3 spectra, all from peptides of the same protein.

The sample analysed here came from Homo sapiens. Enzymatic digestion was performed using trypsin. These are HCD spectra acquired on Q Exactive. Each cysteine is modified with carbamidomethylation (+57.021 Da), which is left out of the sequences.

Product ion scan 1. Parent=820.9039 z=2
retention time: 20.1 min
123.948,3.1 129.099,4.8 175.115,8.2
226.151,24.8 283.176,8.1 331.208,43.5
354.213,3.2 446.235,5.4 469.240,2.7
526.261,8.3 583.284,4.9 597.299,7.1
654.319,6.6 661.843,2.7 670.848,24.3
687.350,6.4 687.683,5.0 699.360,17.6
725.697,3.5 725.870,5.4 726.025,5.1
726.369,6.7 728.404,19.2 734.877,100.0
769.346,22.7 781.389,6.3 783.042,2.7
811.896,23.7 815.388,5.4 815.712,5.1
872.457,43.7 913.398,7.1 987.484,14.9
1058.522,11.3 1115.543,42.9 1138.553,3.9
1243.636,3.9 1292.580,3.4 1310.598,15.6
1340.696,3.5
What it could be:
#1 GDAGPKGADGSPGKDGVR	99%
Assigned peaks:
331.208	y3
446.235	y4
728.404	y7
872.457	y9
987.484	y10
1058.522	y11
1115.543	y12
1243.636	y13
1340.696	y14
670.848	y14 2+
699.360	y15 2+
734.877	y16 2+
526.261	b6
583.284	b7
654.319	b8
769.346	b9
913.398	b11
1310.598	b15
661.843	y14-H2O 2+
725.870	y16-H2O 2+
726.369	y16-NH3 2+
1292.580	b15-H2O
811.896	parent-H2O 2+
283.176	internal-GPK
354.213	internal-AGPK
469.240	internal-PKGAD

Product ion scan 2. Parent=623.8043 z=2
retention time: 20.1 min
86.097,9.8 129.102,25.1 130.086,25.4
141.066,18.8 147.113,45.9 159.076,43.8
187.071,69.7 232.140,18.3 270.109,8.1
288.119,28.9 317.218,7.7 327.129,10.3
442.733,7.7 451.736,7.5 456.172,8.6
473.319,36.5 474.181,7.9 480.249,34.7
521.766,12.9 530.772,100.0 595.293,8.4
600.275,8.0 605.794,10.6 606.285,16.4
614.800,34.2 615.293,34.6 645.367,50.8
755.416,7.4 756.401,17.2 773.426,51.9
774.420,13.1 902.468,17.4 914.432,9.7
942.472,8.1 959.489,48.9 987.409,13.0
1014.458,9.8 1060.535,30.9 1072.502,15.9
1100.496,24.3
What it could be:
#1 GETGEQGDRGIK	99%
Assigned peaks:
147.113	y1
317.218	y3
473.319	y4
645.367	y6
773.426	y7
902.468	y8
451.736	y8 2+
959.489	y9
480.249	y9 2+
1060.535	y10
530.772	y10 2+
595.293	y11 2+
187.071	b2
288.119	b3
474.181	b5
987.409	b10
1100.496	b11
129.102	y1-H2O
130.086	y1-NH3
755.416	y7-H2O
756.401	y7-NH3
442.733	y8-H2O 2+
521.766	y10-H2O 2+
270.109	b3-H2O
327.129	b4-H2O
456.172	b5-H2O
159.076	a2
1072.502	a11
614.800	parent-H2O 2+
615.293	parent-NH3 2+
86.097	imm. L/I

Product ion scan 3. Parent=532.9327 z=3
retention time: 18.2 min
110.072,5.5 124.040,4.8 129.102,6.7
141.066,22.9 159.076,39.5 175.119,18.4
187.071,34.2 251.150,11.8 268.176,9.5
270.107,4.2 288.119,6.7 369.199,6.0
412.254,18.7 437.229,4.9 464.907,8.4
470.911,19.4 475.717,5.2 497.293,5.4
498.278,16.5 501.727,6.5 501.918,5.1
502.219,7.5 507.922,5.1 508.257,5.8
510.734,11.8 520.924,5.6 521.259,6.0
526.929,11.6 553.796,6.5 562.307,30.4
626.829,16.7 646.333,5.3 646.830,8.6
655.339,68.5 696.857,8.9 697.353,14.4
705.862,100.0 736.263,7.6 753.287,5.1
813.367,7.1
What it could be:
#1 GETGEQGDRGIKGHR	99%
Assigned peaks:
175.119	y1
369.199	y3
497.293	y4
412.254	y7 2+
498.278	y9 2+
562.307	y10 2+
626.829	y11 2+
655.339	y12 2+
437.229	y12 3+
705.862	y13 2+
470.911	y13 3+
187.071	b2
288.119	b3
553.796	y10-NH3 2+
646.333	y12-H2O 2+
646.830	y12-NH3 2+
696.857	y13-H2O 2+
697.353	y13-NH3 2+
270.107	b3-H2O
159.076	a2
526.929	parent-H2O 3+
110.072	imm. H

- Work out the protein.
  Collagen alpha-1(I) chain (COL1A1, P02452).

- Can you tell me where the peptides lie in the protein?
  GDAGPKGADGSPGKDGVR (746-763), GETGEQGDRGIK (1097-1108), GETGEQGDRGIKGHR (1097-1111).

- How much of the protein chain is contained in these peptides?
  That is 33 of 1464 residues, so 2%.